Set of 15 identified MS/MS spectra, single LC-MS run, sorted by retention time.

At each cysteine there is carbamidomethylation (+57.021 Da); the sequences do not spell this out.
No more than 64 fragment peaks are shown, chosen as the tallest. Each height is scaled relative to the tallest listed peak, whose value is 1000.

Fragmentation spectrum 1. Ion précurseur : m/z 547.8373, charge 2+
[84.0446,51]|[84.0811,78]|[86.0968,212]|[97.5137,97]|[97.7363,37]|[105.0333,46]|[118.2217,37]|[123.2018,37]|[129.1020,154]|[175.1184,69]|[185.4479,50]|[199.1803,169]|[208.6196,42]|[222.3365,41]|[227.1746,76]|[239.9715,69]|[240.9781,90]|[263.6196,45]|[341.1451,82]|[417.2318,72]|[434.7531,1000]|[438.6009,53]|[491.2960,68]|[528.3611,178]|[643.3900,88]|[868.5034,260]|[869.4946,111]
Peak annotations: {"175.1184": "y1", "528.3611": "y4", "643.3900": "y5", "868.5034": "y7", "434.7531": "y7++", "491.2960": "y8++", "227.1746": "b2", "199.1803": "a2", "341.1451": "int(PQD)", "84.0446": "Imm-Q-NH3", "84.0811": "Imm-K-NH3", "86.0968": "Imm-L/I"}
First choice: LLPQDPKKR
Conf.: 99%
Matched intensity: 70% | Residues the ladder does not order: P3-Q4, P6-K8

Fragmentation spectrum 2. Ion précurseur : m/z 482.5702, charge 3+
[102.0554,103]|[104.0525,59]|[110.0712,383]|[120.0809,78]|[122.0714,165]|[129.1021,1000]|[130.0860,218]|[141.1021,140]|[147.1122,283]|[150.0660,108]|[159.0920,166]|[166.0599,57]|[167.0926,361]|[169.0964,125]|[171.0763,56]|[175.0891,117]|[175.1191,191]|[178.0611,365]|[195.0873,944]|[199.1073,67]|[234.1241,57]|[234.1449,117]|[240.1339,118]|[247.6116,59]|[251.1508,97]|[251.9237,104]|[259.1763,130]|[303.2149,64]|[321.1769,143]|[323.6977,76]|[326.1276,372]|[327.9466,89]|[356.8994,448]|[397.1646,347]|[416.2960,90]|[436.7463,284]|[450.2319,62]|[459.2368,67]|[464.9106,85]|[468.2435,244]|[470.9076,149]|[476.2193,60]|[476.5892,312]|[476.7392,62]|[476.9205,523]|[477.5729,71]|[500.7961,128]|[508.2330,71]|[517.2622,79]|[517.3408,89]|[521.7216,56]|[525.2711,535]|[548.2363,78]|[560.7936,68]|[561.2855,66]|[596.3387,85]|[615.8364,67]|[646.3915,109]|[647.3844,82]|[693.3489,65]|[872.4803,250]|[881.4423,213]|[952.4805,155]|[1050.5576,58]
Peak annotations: {"147.1122": "y1", "234.1449": "y2", "321.1769": "y3", "468.2435": "y4", "596.3387": "y5", "881.4423": "y8", "952.4805": "y9", "476.7392": "y9++", "525.2711": "y10++", "560.7936": "y11++", "195.0873": "b2", "326.1276": "b3", "397.1646": "b4", "247.6116": "b5++", "129.1021": "y1-H2O", "130.0860": "y1-NH3", "450.2319": "y4-H2O", "693.3489": "y6-NH3", "167.0926": "a2", "141.1021": "int(AP-CO)", "169.0964": "int(AP)", "240.1339": "int(APA)", "104.0525": "Imm-M", "110.0712": "Imm-H", "120.0809": "Imm-F"}
First choice: GHMAPAGNNKFSSK
Conf.: 99%
Matched intensity: 54% | Residues the ladder does not order: G1-H2, G7-N9
Probably co-isolated: QSTEKPEETLKR/3 at m/z 482.59, with y1 175.1191, y2 303.2149, y3 416.2960, y4 517.3408, y5 646.3915, y7 872.4803

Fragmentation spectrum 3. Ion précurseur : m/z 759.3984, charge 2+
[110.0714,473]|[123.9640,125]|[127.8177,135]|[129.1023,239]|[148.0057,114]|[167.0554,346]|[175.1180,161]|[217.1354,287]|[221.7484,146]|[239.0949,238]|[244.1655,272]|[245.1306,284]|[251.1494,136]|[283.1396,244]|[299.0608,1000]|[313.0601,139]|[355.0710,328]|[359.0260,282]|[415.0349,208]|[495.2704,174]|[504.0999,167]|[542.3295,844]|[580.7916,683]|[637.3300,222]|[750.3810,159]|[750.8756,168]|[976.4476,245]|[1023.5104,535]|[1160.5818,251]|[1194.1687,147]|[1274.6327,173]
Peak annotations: {"542.3295": "y5", "1023.5104": "y9", "1160.5818": "y10", "580.7916": "y10++", "637.3300": "y11++", "245.1306": "b2", "495.2704": "b4", "976.4476": "b8", "129.1023": "y1-H2O", "217.1354": "a2", "750.3810": "parent-H2O++", "750.8756": "parent-NH3++", "251.1494": "int(LH)", "283.1396": "int(PGQ)", "110.0714": "Imm-H"}
First choice: MLLHSEQHPGQLK
Conf.: 90%
Matched intensity: 55% | Residues the ladder does not order: M1-L2, S5-H8, P9-K13

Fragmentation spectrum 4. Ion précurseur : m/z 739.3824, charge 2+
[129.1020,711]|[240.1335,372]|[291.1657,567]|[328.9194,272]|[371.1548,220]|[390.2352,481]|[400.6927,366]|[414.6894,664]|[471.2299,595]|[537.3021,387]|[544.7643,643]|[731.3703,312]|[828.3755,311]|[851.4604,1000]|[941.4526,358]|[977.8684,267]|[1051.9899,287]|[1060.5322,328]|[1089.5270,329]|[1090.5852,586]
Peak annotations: {"291.1657": "y3", "390.2352": "y4", "537.3021": "y5", "828.3755": "b6", "414.6894": "b6++", "941.4526": "b7", "471.2299": "b7++", "544.7643": "b8++", "129.1020": "y1-H2O"}
First choice: RQYENHIFVGSK
Conf.: 90%
Matched intensity: 52% | Residues the ladder does not order: R1-H6, G10-K12

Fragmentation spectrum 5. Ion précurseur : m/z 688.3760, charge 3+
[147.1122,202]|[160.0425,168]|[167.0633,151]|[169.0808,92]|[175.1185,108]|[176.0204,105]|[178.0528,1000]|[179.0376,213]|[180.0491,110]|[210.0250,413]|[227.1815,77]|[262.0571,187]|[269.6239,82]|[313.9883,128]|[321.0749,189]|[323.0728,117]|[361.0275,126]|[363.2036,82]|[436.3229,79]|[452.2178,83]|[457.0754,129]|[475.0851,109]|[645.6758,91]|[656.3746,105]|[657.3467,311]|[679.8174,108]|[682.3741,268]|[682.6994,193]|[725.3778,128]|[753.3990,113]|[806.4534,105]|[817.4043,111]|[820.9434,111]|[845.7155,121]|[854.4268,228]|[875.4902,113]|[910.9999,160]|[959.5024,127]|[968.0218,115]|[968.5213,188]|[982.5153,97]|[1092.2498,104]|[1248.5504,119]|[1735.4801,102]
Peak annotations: {"147.1122": "y1", "725.3778": "y6", "854.4268": "y7", "982.5153": "y8", "806.4534": "y14++", "968.0218": "y17++", "645.6758": "y17+++", "452.2178": "b4", "753.3990": "b7", "820.9434": "b15++", "959.5024": "y17-NH3++", "682.3741": "parent-H2O+++", "682.6994": "parent-NH3+++", "968.5213": "y17++ iso1"}
First choice: KDAHSTLLSKKETSNLYK
Conf.: 90%
Matched intensity: 29% | Residues the ladder does not order: D2-H4, S5-L7, L8-K10, T13-N15, L16-Y17

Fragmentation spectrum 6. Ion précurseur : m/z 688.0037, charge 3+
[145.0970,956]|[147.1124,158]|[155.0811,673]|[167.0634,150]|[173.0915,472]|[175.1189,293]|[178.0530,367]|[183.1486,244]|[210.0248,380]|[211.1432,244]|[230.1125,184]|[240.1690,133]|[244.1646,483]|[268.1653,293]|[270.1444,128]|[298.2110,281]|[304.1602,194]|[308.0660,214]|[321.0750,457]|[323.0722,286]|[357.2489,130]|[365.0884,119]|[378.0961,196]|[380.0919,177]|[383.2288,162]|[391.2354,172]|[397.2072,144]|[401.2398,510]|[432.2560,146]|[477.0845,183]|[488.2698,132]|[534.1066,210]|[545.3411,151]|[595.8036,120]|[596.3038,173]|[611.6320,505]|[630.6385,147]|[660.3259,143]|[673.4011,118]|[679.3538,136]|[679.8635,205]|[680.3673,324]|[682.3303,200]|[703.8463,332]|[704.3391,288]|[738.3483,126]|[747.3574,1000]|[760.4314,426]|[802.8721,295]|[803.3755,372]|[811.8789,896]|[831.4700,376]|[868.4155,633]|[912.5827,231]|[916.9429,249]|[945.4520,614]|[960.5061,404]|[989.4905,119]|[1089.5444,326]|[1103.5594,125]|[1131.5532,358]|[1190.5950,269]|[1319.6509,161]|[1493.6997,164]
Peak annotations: {"175.1189": "y1", "304.1602": "y2", "432.2560": "y3", "545.3411": "y4", "673.4011": "y5", "760.4314": "y6", "831.4700": "y7", "960.5061": "y8", "1089.5444": "y9", "1190.5950": "y10", "595.8036": "y10++", "1319.6509": "y11", "660.3259": "y11++", "703.8463": "y12++", "1493.6997": "y13", "747.3574": "y13++", "811.8789": "y14++", "868.4155": "y15++", "916.9429": "y16++", "611.6320": "y16+++", "945.4520": "y17++", "630.6385": "y17+++", "173.0915": "b2", "230.1125": "b3", "738.3483": "y13-H2O++", "802.8721": "y14-H2O++", "803.3755": "y14-NH3++", "155.0811": "b2-H2O", "145.0970": "a2", "682.3303": "parent-NH3+++", "183.1486": "int(PL-CO)", "211.1432": "int(PL)", "268.1653": "int(GPL)", "397.2072": "int(GPLE)", "596.3038": "y10++ iso1"}
First choice: TAGPLESSETEEASQLKER
Conf.: 99%
Matched intensity: 64% | Residues the ladder does not order: T1-A2

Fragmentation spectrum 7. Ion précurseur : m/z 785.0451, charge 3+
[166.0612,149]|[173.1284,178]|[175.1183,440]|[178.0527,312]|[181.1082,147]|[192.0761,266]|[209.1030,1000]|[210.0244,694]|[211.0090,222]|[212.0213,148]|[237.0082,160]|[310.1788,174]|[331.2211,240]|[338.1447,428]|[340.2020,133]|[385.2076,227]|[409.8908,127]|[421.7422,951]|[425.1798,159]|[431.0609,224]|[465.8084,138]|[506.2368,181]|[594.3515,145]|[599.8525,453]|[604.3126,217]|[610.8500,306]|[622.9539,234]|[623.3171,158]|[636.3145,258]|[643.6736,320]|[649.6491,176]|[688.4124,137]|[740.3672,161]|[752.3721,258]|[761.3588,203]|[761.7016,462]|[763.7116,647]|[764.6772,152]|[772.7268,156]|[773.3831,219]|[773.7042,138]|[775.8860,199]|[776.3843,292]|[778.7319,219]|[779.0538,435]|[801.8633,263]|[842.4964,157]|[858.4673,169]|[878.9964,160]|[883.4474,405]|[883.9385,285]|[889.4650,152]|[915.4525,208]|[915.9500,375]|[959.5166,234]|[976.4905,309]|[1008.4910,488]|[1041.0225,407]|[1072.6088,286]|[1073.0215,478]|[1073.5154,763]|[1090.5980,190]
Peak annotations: {"175.1183": "y1", "331.2211": "y2", "636.3145": "y10++", "801.8633": "y13++", "915.4525": "y15++", "1008.4910": "y17++", "1073.0215": "y18++", "209.1030": "b2", "338.1447": "b3", "425.1798": "b4", "623.3171": "b6", "604.3126": "y10-CH4SO++", "883.4474": "y15-CH4SO++", "1041.0225": "y18-CH4SO++", "506.2368": "b5-H2O", "181.1082": "a2", "763.7116": "parent-CH4SO+++", "779.0538": "parent-H2O+++", "915.9500": "y15++ iso1", "1073.5154": "y18++ iso1"}
First choice: AHESVVKSEDFSLPAYM[+15.9949]DRR
Conf.: 90%
Matched intensity: 43% | Residues the ladder does not order: A1-H2, S8-D10, F11-D18

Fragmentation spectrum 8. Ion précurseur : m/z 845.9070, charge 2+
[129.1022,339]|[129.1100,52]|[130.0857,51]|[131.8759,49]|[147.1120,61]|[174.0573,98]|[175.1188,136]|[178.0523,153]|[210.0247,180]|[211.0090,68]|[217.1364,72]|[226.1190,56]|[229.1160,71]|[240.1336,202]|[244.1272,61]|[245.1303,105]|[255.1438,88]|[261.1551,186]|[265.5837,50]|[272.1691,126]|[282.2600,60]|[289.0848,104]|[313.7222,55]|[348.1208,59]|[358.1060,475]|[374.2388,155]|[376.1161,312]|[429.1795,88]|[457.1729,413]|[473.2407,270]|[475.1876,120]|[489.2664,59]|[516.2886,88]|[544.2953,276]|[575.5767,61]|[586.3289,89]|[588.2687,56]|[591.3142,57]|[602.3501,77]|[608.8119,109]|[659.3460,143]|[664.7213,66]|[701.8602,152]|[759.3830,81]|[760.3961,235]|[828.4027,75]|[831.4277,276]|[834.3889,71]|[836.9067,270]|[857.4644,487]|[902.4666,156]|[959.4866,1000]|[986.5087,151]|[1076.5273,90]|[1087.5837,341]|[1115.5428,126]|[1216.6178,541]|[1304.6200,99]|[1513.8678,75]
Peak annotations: {"175.1188": "y1", "272.1691": "y2", "473.2407": "y4", "659.3460": "y6", "760.3961": "y7", "831.4277": "y8", "902.4666": "y9", "959.4866": "y10", "1087.5837": "y11", "544.2953": "y11++", "1216.6178": "y12", "608.8119": "y12++", "701.8602": "y14++", "759.3830": "y15++", "174.0573": "b1", "289.0848": "b2", "376.1161": "b3", "475.1876": "b4", "255.1438": "y2-NH3", "358.1060": "b3-H2O", "457.1729": "b4-H2O", "348.1208": "a3", "836.9067": "parent-H2O++", "226.1190": "int(AAT-H2O)", "229.1160": "int(VE)", "244.1272": "int(AAT)"}
First choice: [+42.0106]-MDSVEKGAATSVSNPR
Conf.: 99%
Matched intensity: 62% | Residues the ladder does not order: S11-V12, S13-N14

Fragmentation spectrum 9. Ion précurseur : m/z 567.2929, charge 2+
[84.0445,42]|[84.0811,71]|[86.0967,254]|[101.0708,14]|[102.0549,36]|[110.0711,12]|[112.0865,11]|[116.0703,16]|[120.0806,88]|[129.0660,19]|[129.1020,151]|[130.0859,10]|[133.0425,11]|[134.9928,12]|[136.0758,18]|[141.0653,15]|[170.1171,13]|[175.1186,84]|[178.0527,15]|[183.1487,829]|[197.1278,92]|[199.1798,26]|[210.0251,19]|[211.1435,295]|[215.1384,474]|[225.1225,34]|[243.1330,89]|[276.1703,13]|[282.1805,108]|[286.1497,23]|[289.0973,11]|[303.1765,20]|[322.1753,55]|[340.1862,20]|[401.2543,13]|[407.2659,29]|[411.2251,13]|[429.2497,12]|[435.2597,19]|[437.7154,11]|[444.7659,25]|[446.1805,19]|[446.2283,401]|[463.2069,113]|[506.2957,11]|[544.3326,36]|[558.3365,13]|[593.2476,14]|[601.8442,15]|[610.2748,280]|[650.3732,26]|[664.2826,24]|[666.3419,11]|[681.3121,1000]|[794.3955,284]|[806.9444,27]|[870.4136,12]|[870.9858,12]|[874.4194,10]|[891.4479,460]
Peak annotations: {"175.1186": "y1", "303.1765": "y2", "463.2069": "y3", "610.2748": "y4", "681.3121": "y5", "794.3955": "y6", "891.4479": "y7", "446.2283": "y7++", "243.1330": "b2", "340.1862": "b3", "286.1497": "y2-NH3", "446.1805": "y3-NH3", "593.2476": "y4-NH3", "664.2826": "y5-NH3", "874.4194": "y7-NH3", "437.7154": "y7-NH3++", "225.1225": "b2-H2O", "322.1753": "b3-H2O", "435.2597": "b4-H2O", "506.2957": "b5-H2O", "102.0549": "a1", "215.1384": "a2", "183.1487": "int(LP-CO)", "211.1435": "int(LP)", "282.1805": "int(PIA)", "289.0973": "int(CQ)", "429.2497": "int(PIAF)", "84.0445": "Imm-E-H2O", "86.0967": "Imm-L/I", "101.0708": "Imm-Q", "112.0865": "Imm-R-NH3", "120.0806": "Imm-F", "133.0425": "Imm-C(cam)"}
First choice: ELPIAFCQR
Conf.: 99%
Matched intensity: 88% | Residues the ladder does not order: E1-L2

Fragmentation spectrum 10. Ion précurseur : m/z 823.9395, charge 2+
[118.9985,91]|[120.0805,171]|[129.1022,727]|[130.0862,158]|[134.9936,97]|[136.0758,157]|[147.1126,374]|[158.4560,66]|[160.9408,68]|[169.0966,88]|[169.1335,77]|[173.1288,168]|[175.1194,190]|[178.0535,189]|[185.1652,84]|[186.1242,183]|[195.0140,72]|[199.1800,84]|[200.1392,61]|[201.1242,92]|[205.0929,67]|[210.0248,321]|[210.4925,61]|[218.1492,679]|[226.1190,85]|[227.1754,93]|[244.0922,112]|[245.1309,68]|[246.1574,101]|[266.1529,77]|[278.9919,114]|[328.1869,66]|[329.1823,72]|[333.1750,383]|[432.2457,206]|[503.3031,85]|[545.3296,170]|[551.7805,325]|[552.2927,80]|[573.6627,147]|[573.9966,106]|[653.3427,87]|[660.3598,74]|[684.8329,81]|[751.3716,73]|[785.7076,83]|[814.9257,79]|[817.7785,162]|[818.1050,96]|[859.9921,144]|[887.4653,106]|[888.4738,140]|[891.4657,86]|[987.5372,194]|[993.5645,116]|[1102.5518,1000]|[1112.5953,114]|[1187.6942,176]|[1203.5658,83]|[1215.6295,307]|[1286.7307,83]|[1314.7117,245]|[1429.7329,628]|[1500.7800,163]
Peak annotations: {"147.1126": "y1", "218.1492": "y2", "333.1750": "y3", "432.2457": "y4", "545.3296": "y5", "660.3598": "y6", "653.3427": "y11++", "227.1754": "b2", "888.4738": "b7", "987.5372": "b8", "1102.5518": "b9", "551.7805": "b9++", "1215.6295": "b10", "1314.7117": "b11", "1429.7329": "b12", "1500.7800": "b13", "129.1022": "y1-H2O", "130.0862": "y1-NH3", "200.1392": "y2-H2O", "201.1242": "y2-NH3", "199.1800": "a2", "814.9257": "parent-H2O++", "244.0922": "int(EN)", "328.1869": "int(VDI)", "120.0805": "Imm-F"}
First choice: LIDRENFVDIVDAK
Conf.: 99%
Matched intensity: 61% | Residues the ladder does not order: R4-F7

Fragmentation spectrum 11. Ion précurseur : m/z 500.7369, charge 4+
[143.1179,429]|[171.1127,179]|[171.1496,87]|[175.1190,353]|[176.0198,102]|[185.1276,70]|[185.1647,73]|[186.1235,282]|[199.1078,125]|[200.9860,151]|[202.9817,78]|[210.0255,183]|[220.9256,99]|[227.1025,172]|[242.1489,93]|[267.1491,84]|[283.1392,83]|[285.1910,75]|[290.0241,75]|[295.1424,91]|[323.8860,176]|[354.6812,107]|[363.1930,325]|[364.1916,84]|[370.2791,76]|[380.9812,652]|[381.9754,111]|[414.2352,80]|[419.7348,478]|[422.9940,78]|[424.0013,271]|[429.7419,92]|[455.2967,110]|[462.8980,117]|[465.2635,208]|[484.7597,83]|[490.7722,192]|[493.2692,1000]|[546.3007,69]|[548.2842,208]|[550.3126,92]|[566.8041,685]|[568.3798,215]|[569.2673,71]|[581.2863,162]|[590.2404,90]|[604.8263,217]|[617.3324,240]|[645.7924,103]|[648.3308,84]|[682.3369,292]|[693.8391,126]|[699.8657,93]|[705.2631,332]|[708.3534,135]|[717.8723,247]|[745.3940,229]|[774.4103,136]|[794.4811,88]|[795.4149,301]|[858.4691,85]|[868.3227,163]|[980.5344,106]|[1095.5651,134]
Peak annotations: {"175.1190": "y1", "363.1930": "y6++", "419.7348": "y7++", "493.2692": "y8++", "566.8041": "y9++", "648.3308": "y10++", "590.2404": "b4", "705.2631": "b5", "868.3227": "b6", "708.3534": "y6-NH3", "354.6812": "y6-NH3++", "484.7597": "y8-NH3++"}
First choice: KWCDDYFFIAHRGER
Conf.: 99%
Matched intensity: 32% | Residues the ladder does not order: K1-D4, A10-E14

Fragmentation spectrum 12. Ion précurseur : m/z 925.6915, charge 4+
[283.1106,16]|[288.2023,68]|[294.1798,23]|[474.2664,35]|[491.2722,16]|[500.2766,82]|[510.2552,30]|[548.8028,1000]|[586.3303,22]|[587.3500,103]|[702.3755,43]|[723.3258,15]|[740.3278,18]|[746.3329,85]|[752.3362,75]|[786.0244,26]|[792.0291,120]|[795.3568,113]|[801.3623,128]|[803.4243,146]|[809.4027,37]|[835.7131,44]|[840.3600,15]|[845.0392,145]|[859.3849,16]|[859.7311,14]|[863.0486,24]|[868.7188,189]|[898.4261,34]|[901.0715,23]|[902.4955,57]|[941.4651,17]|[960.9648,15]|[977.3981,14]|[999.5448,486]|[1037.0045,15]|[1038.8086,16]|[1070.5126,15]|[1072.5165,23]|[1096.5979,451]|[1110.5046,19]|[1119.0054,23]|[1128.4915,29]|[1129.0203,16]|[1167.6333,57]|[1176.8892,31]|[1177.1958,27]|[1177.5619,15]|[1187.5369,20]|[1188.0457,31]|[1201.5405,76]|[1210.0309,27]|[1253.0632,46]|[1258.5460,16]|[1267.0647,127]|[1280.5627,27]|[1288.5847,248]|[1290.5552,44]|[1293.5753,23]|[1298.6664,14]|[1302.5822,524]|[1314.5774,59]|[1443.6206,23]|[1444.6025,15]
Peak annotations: {"288.2023": "y2", "474.2664": "y4", "587.3500": "y5", "294.1798": "y5++", "702.3755": "y6", "803.4243": "y7", "902.4955": "y8", "999.5448": "y9", "500.2766": "y9++", "1096.5979": "y10", "548.8028": "y10++", "1167.6333": "y11", "1298.6664": "y12", "1037.0045": "y18++", "1072.5165": "y19++", "1038.8086": "y27+++", "586.3303": "b6", "941.4651": "b9", "1070.5126": "b10", "1314.5774": "b12", "1443.6206": "b13", "723.3258": "b19+++", "752.3362": "b20+++", "1201.5405": "b21++", "801.3623": "b21+++", "1267.0647": "b22++", "845.0392": "b22+++", "1302.5822": "b23++", "868.7188": "b23+++", "901.0715": "b24+++", "491.2722": "y9-H2O++", "1119.0054": "b20-H2O++", "1258.5460": "b22-NH3++", "1293.5753": "b23-H2O++", "510.2552": "int(PPVTD)"}
First choice: ATSLGRPEEEEDELAHRCSSFMAPPVTDLGELR
Conf.: 99%
Matched intensity: 78% | Residues the ladder does not order: A1-R6, P7-E9, E11-D12, H16-S19, G30-E31, L32-R33

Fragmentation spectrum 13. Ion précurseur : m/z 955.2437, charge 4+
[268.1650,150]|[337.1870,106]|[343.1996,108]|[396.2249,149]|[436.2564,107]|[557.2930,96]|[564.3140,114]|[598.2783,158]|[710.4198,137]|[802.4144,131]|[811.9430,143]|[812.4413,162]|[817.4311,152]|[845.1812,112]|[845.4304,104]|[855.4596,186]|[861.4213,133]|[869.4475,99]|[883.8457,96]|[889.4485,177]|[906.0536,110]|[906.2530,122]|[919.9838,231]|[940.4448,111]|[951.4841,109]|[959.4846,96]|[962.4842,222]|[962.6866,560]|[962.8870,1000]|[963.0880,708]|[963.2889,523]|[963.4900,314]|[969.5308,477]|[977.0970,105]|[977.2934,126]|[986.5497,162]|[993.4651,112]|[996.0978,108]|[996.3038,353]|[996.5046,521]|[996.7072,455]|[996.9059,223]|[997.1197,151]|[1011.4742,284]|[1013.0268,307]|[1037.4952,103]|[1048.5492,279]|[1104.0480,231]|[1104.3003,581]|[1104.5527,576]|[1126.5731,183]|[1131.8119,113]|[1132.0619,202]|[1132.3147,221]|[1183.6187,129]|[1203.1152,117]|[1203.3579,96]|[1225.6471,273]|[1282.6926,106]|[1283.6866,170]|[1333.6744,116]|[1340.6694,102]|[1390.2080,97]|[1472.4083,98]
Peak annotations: {"811.9430": "y14++", "855.4596": "y15++", "919.9838": "y16++", "1013.0268": "y18++", "1048.5492": "y19++", "1225.6471": "y23++", "817.4311": "y23+++", "1340.6694": "y25++", "1390.2080": "y26++", "268.1650": "b3", "812.4413": "y14++ iso1"}
First choice: AVPTWASVQVVDDPGSLASVESPGTPKETPIEREIR
Conf.: 90%
Matched intensity: 15% | Residues the ladder does not order: A1-P3, T4-V10, P14-L17, S19-V20, P23-R36

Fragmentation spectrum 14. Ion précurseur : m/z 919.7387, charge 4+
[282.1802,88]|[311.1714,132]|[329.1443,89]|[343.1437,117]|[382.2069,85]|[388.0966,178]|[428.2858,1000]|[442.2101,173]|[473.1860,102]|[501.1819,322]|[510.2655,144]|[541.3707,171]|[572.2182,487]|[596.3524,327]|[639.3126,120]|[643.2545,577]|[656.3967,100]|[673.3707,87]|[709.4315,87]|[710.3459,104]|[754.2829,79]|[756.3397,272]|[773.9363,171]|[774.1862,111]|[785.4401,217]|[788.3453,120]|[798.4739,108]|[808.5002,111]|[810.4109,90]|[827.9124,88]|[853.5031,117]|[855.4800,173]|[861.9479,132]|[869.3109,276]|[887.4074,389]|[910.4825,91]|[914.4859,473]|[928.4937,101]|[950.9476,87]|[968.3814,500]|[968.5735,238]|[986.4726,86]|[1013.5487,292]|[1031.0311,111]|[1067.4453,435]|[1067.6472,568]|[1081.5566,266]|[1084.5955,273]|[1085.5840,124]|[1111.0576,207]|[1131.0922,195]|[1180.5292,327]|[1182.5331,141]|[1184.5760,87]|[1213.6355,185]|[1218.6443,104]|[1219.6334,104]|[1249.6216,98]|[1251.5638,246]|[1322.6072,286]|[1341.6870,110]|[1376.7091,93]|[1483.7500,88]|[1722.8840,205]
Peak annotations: {"428.2858": "y4", "541.3707": "y5", "656.3967": "y6", "785.4401": "y7", "914.4859": "y8", "1013.5487": "y9", "1084.5955": "y10", "1213.6355": "y11", "1341.6870": "y12", "1483.7500": "y14", "1722.8840": "y17", "861.9479": "y17++", "798.4739": "b7", "855.4800": "b8", "968.5735": "b9", "1067.6472": "b10", "282.1802": "int(PIA)", "311.1714": "int(PAAA)", "329.1443": "int(AQE)", "343.1437": "int(PMGG)", "382.2069": "int(PAAAA)", "442.2101": "int(PMGGV)", "473.1860": "int(VEED)", "510.2655": "int(PAAAAQ)"}
First choice: TLKIQDVGLVPMGGVMSGAVPAAAAQEAVEEDIPIAK
Conf.: 90%
Matched intensity: 40% | Residues the ladder does not order: T1-V7, P11-V20, P21-A23, P34-K37

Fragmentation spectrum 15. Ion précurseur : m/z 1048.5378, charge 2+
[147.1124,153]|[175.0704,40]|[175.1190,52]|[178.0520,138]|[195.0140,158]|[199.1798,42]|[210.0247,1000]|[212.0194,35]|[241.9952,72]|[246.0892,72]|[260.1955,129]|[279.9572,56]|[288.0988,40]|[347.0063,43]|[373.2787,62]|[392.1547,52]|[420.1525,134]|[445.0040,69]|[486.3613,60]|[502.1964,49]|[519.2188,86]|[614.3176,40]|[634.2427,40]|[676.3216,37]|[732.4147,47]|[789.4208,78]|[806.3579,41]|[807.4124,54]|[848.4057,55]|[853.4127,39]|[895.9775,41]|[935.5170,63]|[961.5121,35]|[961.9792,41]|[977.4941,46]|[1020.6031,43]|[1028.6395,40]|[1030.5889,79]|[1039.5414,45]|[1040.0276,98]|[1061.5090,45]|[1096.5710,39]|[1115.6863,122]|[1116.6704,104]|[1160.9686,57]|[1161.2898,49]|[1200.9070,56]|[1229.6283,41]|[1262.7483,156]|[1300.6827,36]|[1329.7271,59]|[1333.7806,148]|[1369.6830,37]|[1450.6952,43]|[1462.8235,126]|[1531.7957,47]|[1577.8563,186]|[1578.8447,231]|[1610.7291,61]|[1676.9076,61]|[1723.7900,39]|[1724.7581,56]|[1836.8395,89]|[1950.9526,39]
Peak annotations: {"147.1124": "y1", "260.1955": "y2", "373.2787": "y3", "486.3613": "y4", "1028.6395": "y9", "1115.6863": "y10", "1262.7483": "y11", "1333.7806": "y12", "1462.8235": "y13", "1577.8563": "y14", "789.4208": "y14++", "1676.9076": "y15", "895.9775": "y16++", "961.5121": "y17++", "175.0704": "b2", "420.1525": "b4", "519.2188": "b5", "634.2427": "b6", "1610.7291": "b15", "1723.7900": "b16", "1836.8395": "b17", "288.0988": "b3-H2O", "502.1964": "b5-NH3", "392.1547": "a4", "1039.5414": "parent-H2O++", "1040.0276": "parent-NH3++"}
First choice: SSMNVDEAFSSLARDILLK
Conf.: 99%
Matched intensity: 40% | Residues the ladder does not order: S11-D15

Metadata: The study covers Homo sapiens and Mus musculus. Protein digestion was performed with trypsin. The instrument was Q Exactive.